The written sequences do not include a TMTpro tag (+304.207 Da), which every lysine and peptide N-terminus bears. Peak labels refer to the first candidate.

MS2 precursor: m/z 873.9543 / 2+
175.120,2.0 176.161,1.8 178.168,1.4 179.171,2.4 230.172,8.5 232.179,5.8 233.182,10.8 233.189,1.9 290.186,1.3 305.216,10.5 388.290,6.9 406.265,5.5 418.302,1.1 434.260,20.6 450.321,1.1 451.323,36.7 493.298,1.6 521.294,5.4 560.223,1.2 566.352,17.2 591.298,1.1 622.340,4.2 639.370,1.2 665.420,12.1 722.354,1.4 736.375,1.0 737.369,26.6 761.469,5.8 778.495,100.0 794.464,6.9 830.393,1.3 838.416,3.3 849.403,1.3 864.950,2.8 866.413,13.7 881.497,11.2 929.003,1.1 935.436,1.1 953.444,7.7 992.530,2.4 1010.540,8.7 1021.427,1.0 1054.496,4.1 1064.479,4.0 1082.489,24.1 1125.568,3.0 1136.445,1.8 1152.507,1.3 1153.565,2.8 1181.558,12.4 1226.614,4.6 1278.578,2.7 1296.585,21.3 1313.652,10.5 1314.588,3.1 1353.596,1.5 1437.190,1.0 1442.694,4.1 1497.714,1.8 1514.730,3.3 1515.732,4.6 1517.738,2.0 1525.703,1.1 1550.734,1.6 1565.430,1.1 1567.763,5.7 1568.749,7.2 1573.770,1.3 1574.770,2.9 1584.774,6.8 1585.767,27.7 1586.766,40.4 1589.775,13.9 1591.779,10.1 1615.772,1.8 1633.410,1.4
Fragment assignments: 451.323 -> y1 +K | 566.352 -> y2 +D | 665.420 -> y3 +V | 794.464 -> y4 +E | 881.497 -> y5 +S | 1010.540 -> y6 +E | 1125.568 -> y7 +D | 1226.614 -> y8 +T | 1313.652 -> y9 +S | 434.260 -> b1 +E | 521.294 -> b2 +S | 622.340 -> b3 +T | 737.369 -> b4 +D | 866.413 -> b5 +E | 953.444 -> b6 +S | 1082.489 -> b7 +E | 1181.558 -> b8 +V | 1296.585 -> b9 +D | 992.530 -> y6-H2O | 935.436 -> b6-H2O | 1064.479 -> b7-H2O | 1278.578 -> b9-H2O | 406.265 -> a1 | 493.298 -> a2 | 838.416 -> a5 | 1054.496 -> a7 | 1153.565 -> a8 | 864.950 -> prec-H2O++ | 305.216 -> intact tag
Sequences that fit:
1) ESTDESEVDK, confident
Elemental formula: C60[13C]14H121N13[15N]4O30 | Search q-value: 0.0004 | Precursor neutral mass: 1745.894 Da | Residues whose order the peaks leave open: none

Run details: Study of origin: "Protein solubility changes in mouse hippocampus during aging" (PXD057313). The sample derives from Mus musculus. Recorded for this sample: run type: fraction series; material: hippocampus; fraction: 7. Protein digestion was performed with trypsin. Instrument = Orbitrap Exploris 480; fragmentation = HCD.